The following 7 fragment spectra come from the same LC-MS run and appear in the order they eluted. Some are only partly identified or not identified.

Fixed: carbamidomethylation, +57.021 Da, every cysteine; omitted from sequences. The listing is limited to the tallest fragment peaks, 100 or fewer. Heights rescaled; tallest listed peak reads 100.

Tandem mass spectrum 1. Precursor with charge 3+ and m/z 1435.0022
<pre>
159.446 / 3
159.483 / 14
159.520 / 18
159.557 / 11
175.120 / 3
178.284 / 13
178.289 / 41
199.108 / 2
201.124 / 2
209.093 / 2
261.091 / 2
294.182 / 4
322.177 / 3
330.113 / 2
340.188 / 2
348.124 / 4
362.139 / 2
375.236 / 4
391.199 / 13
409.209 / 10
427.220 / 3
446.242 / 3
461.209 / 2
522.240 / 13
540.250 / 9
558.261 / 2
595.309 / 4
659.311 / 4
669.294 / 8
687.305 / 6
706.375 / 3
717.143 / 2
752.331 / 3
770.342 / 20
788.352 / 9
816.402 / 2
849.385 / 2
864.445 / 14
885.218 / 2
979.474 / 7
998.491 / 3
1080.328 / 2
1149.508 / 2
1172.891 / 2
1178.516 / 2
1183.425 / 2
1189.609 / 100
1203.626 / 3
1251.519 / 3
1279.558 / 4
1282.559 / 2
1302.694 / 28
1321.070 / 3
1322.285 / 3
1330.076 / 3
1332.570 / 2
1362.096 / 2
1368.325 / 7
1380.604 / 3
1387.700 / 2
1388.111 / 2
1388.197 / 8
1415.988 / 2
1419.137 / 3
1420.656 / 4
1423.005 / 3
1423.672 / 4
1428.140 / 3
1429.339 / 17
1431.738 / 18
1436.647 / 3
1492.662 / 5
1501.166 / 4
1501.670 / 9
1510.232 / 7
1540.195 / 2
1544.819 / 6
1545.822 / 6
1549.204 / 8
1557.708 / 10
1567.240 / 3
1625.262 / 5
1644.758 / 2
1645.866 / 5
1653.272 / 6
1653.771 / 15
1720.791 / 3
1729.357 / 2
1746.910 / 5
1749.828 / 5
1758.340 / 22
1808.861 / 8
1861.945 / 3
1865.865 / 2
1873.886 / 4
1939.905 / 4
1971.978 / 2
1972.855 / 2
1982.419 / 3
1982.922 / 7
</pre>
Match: unknown

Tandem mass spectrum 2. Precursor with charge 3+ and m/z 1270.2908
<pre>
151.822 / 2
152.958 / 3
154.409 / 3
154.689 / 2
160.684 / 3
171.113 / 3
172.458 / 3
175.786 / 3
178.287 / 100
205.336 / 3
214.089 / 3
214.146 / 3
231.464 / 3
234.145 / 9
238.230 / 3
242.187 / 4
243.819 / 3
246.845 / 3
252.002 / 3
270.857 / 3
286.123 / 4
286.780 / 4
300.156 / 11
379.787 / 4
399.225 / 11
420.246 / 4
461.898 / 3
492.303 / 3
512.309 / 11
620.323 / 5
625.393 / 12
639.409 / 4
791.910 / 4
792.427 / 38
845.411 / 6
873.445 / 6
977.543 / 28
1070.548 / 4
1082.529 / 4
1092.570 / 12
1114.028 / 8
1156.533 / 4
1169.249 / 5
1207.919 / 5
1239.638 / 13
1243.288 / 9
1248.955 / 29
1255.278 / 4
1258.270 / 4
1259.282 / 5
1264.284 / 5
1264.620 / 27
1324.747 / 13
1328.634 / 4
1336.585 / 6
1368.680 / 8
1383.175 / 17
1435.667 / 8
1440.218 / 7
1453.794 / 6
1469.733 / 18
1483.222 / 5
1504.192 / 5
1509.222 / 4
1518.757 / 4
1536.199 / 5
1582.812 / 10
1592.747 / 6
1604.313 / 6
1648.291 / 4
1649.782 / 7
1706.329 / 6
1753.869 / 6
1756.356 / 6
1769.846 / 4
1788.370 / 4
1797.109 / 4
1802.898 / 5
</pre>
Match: GIEVLLLSDRIDEW[Dioxidation]MM[Oxidation]NYLTEFDGKPFQSVSK
Probability correct: 60%
Also possible: GIEVLLLSDRIDEW[Dioxidation]M[Oxidation]MNYLTEFDGKPFQSVSK [20%]; GIEVLLLSDRIDEWM[Dioxidation]M[Oxidation]NYLTEFDGKPFQSVSK [5%]
Identified fragments, taking the likeliest candidate: y2+ = 234.145, y4+ = 420.246, y7+ = 792.427, y9+ = 977.543, y10+ = 1092.570, y11+ = 1239.638, y11++ = 620.323, y12+ = 1368.680, y13+ = 1469.733, y14+ = 1582.812, y14++ = 791.910, y15++ = 873.445, y25++ = 1536.199, y26++ = 1592.747, b2+ = 171.113, b3+ = 300.156, b4+ = 399.225, b5+ = 512.309, b6+ = 625.393, b12+ = 1324.747, b13+ = 1453.794, b15+ = 1802.898, b18++ = 1114.028, b25++ = 1509.222, b30++ = 1788.370, y25-CH4SO++ = 1504.192, parent-CH4SO+++ = 1248.955, parent-H2O+++ = 1264.284, parent-NH3+++ = 1264.620

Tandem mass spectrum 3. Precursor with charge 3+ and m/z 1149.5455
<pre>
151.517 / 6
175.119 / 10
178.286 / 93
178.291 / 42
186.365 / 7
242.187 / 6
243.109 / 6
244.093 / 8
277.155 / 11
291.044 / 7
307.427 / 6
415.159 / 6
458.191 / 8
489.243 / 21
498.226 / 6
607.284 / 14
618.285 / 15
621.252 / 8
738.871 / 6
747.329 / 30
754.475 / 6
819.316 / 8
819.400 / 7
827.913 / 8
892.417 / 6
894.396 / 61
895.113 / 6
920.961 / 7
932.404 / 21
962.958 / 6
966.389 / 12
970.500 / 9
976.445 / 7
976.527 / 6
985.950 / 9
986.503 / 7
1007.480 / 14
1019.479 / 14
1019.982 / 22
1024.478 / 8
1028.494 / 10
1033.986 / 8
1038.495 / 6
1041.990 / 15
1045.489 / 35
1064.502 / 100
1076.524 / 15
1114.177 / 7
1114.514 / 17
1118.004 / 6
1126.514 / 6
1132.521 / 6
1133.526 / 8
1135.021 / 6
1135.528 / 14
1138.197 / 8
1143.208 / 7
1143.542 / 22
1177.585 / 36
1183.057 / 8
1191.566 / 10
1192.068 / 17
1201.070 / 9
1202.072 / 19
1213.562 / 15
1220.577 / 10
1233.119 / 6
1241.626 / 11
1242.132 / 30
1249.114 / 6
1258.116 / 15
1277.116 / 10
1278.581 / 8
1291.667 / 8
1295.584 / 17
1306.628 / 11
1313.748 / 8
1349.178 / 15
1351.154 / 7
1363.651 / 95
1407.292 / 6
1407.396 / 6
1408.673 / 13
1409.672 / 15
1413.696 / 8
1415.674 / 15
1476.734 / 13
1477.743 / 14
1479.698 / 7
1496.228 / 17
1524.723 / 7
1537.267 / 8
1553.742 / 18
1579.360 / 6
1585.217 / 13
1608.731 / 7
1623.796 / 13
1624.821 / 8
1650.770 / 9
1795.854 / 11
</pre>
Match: DEEGKEMILSYLNQGDFIGELGLFEEGQER as its M+1 isotope
Probability correct: 90%
Identified fragments: y1+ = 175.119, y4+ = 489.243, y5+ = 618.285, y6+ = 747.329, y7+ = 894.396, y8+ = 1007.480, y9+ = 1064.502, y10+ = 1177.585, y11+ = 1306.628, y12+ = 1363.651, y13+ = 1476.734, y13++ = 738.871, y14+ = 1623.796, y16+ = 1795.854, y18++ = 1019.479, y21++ = 1201.070, b7+ = 819.316, b8+ = 932.404, b9+ = 1045.489, b10+ = 1132.521, b11+ = 1295.584, b12+ = 1408.673, b14+ = 1650.770, b18++ = 1041.990, b20++ = 1135.021, b21++ = 1191.566, y21-H2O++ = 1192.068, b8-NH3++ = 458.191, b10-H2O+ = 1114.514, b17-H2O++ = 976.445, b20-NH3++ = 1126.514, b21-NH3++ = 1183.057, parent-H2O+++ = 1143.208, parent-NH3+++ = 1143.542, int NQ = 243.109, int YL = 277.155, int NQGD = 415.159, y18++ 13C = 1019.982, b10+ 13C = 1133.526, b20++ 13C = 1135.528, b12+ 13C = 1409.672, y13+ 13C = 1477.743

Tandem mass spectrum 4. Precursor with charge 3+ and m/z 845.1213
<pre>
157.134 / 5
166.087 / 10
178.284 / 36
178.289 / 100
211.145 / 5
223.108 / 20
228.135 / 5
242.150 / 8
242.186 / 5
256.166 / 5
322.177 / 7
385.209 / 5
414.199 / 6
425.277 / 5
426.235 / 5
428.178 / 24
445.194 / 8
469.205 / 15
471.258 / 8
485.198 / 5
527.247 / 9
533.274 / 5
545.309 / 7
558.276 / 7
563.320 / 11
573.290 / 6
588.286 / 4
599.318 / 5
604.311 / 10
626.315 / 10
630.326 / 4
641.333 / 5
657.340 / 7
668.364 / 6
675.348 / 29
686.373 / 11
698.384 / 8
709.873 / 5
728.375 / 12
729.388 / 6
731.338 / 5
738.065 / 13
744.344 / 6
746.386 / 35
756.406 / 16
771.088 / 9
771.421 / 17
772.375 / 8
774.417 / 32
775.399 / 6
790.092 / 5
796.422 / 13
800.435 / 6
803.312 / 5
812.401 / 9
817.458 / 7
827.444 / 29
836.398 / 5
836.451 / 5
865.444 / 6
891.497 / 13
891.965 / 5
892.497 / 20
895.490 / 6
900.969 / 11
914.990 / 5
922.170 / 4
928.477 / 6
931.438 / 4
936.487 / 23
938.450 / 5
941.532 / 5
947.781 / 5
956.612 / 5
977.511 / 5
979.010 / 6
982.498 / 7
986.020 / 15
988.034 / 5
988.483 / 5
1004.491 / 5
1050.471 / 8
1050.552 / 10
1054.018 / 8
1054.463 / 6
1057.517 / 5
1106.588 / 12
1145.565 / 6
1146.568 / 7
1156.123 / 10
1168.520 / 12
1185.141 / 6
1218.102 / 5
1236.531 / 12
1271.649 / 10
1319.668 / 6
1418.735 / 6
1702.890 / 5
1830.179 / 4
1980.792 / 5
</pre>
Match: AALESTLAAITESLKEGDAVQLVGF
Probability correct: 99%
Identified fragments: y1+ = 166.087, y2+ = 223.108, y3+ = 322.177, y5+ = 563.320, y14++ = 746.386, b3+ = 256.166, b4+ = 385.209, b6+ = 573.290, b7+ = 686.373, b10+ = 941.532, b18++ = 900.969, b19++ = 936.487, b20++ = 986.020, b22++ = 1106.588, b23++ = 1156.123, b7-H2O+ = 668.364, b18-H2O++ = 891.965, b20-NH3++ = 977.511, int DAVQ = 414.199

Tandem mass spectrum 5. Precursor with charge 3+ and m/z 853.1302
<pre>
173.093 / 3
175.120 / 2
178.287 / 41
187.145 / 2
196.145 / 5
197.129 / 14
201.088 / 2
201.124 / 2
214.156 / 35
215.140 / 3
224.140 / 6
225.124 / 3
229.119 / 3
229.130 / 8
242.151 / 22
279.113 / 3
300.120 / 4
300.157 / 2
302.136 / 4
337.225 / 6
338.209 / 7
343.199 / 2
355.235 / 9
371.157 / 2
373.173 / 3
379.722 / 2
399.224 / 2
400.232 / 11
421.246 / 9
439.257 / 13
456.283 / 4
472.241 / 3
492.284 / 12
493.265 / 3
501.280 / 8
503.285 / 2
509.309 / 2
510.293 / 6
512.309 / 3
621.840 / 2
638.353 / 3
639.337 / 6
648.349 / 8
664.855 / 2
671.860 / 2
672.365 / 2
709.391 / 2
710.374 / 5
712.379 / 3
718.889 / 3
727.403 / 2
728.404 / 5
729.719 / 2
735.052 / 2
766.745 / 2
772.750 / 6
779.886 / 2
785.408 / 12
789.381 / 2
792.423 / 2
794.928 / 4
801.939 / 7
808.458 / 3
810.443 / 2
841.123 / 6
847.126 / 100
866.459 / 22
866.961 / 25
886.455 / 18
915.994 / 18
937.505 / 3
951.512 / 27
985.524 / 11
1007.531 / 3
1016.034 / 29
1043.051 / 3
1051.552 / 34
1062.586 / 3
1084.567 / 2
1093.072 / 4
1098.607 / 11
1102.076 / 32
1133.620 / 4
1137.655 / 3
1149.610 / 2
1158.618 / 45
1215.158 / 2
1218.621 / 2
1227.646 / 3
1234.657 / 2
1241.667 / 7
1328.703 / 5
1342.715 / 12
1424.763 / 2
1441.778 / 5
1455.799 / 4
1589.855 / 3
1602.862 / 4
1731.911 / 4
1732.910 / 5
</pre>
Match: QILTAEAVEFLTE[Methyl]LVTHFTPQR
Probability correct: 90%
Identified fragments: y1+ = 175.120, y3+ = 400.232, y4+ = 501.280, y5+ = 648.349, y6+ = 785.408, y7+ = 886.455, y8+ = 985.524, y8++ = 493.265, y9+ = 1098.607, y10+ = 1241.667, y11+ = 1342.715, y11++ = 671.860, y12+ = 1455.799, y12++ = 728.404, y13+ = 1602.862, y13++ = 801.939, y14+ = 1731.911, y14++ = 866.459, y15++ = 915.994, y16++ = 951.512, y17++ = 1016.034, y18++ = 1051.552, y19++ = 1102.076, y19+++ = 735.052, y20++ = 1158.618, y20+++ = 772.750, y21++ = 1215.158, y21+++ = 810.443, b2+ = 242.151, b3+ = 355.235, b4+ = 456.283, b7+ = 727.403, y19-H2O++ = 1093.072, y20-H2O++ = 1149.610, b2-H2O+ = 224.140, b2-NH3+ = 225.124, b3-H2O+ = 337.225, b3-NH3+ = 338.209, b4-NH3+ = 439.257, b5-H2O+ = 509.309, b5-NH3+ = 510.293, b6-H2O+ = 638.353, b6-NH3+ = 639.337, b7-H2O+ = 709.391, b7-NH3+ = 710.374, b8-H2O+ = 808.458, b9-H2O+ = 937.505, b10-H2O+ = 1084.567, a2+ = 214.156, parent-H2O+++ = 847.126, int TA = 173.093, int LT-CO = 187.145, int LT-H2O = 197.129, int AE = 201.088, int VT = 201.124, int LT = 215.140, int VE = 229.119, int EAV = 300.157, int TAE = 302.136, int TAEA = 373.173, y11++ 13C = 672.365, y14++ 13C = 866.961, y14+ 13C = 1732.910

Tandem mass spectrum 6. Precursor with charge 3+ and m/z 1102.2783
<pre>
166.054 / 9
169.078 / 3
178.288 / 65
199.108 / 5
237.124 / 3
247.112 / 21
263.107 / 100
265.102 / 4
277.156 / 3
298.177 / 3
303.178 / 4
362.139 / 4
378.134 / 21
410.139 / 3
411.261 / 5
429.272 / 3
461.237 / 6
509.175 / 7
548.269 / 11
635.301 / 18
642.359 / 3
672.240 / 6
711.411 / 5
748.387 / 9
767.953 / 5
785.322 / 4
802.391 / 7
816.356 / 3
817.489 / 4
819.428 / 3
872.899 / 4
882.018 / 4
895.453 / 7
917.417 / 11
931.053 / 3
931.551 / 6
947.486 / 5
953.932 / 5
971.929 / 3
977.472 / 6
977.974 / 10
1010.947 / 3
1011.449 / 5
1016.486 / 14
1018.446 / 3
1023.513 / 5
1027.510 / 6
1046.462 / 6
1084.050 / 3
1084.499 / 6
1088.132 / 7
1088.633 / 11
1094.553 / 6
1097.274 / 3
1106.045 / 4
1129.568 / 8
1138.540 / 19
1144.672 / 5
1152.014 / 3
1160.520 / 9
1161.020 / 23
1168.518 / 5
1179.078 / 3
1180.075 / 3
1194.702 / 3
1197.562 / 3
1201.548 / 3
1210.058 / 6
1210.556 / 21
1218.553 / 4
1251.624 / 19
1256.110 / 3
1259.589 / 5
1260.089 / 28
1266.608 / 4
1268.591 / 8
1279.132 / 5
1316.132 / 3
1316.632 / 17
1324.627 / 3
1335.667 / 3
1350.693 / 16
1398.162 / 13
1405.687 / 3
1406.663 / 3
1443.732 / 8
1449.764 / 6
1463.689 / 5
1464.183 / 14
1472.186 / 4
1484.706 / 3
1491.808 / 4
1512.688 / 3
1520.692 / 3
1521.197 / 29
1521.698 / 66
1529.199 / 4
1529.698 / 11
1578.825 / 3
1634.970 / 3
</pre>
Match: SALRPLDVAGLSQLLVQVSNLIVDCPEIQR as its M+1 isotope
Probability correct: 90%
Identified fragments: y2+ = 303.178, y5+ = 642.359, y6+ = 802.391, y7+ = 917.417, y8+ = 1016.486, y9+ = 1129.568, y12+ = 1443.732, b14++ = 711.411, b15++ = 767.953, b16++ = 817.489, b18++ = 931.053, b21++ = 1088.132, b22++ = 1144.672, b18++ 13C = 931.551, b21++ 13C = 1088.633

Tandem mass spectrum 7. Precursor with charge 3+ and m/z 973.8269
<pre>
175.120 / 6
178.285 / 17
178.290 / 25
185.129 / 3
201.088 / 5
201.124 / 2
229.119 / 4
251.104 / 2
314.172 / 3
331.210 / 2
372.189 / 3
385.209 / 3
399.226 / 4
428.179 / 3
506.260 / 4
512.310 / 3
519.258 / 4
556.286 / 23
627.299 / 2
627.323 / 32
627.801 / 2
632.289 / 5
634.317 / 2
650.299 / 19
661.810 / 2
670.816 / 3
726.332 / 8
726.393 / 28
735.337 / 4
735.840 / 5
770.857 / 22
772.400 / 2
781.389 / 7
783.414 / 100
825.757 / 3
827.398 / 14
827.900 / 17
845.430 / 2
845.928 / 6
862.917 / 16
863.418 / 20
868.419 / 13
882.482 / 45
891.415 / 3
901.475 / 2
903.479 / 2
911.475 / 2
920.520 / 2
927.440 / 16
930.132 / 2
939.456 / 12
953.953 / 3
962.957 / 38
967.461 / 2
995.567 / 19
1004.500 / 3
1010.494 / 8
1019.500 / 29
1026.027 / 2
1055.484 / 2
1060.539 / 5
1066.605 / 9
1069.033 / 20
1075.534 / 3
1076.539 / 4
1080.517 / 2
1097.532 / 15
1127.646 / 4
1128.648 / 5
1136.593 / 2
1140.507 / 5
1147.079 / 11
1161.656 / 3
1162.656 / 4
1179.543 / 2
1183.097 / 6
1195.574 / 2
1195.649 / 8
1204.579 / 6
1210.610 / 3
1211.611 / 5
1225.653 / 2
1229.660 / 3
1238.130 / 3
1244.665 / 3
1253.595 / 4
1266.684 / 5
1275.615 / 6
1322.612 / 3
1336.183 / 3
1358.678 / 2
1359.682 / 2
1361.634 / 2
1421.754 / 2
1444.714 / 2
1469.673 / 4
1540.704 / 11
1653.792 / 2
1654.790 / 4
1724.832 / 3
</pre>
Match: VGSGAFMPTYELSEALAEAIVGVAN[Ammonia-loss]GAGVR
Probability correct: 70%
Identified fragments: y1+ = 175.120, y3+ = 331.210, y6+ = 556.286, y7+ = 627.323, y8+ = 726.393, y9+ = 783.414, y10+ = 882.482, y11+ = 995.567, y12+ = 1066.605, y13+ = 1195.649, y14+ = 1266.684, b5+ = 372.189, b6+ = 519.258, b7+ = 650.299, b11+ = 1140.507, b12+ = 1253.595, b14+ = 1469.673, b15+ = 1540.704, b16+ = 1653.792, b17+ = 1724.832, b7-H2O+ = 632.289, b13-H2O+ = 1322.612, int AL = 185.129, int EA = 201.088, int LS = 201.124, int EAL = 314.172, int EALA = 385.209, b16+ 13C = 1654.790

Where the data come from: Taxonomy: Escherichia coli. Experimental condition: fraction: peptide SEC fraction 6. For digestion, trypsin was used. Data were collected with HCD fragmentation on Orbitrap Fusion Lumos.